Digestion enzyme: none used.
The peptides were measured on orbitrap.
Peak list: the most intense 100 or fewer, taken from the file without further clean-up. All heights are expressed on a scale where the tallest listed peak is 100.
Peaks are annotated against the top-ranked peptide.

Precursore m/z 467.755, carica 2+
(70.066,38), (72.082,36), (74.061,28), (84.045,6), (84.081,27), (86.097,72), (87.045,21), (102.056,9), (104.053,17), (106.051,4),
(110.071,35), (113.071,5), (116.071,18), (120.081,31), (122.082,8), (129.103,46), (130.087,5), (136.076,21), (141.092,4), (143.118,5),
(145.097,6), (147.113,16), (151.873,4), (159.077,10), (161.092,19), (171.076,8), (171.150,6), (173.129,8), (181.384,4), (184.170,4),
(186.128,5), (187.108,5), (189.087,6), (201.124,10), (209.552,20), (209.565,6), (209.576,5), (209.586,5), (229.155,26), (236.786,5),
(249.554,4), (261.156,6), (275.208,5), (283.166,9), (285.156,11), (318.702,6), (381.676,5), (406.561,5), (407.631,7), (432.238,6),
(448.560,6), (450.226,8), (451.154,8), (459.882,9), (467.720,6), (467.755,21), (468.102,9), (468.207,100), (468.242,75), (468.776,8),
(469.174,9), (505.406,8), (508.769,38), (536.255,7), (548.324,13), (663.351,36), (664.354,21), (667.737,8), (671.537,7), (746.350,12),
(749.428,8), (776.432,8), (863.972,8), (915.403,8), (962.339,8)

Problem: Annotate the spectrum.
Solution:
Imm-L/I	86.097
y1-H2O	129.103
y6	663.351
Imm-K-NH3	84.081
y6 13C	664.354
precursor 2+	467.755
y1	147.113
y5	548.324
b2	159.077
y7	776.432
y8 2+	432.238
y1-NH3	130.087
y2	275.208

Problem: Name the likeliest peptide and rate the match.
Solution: ASIDGCIKK [very strong]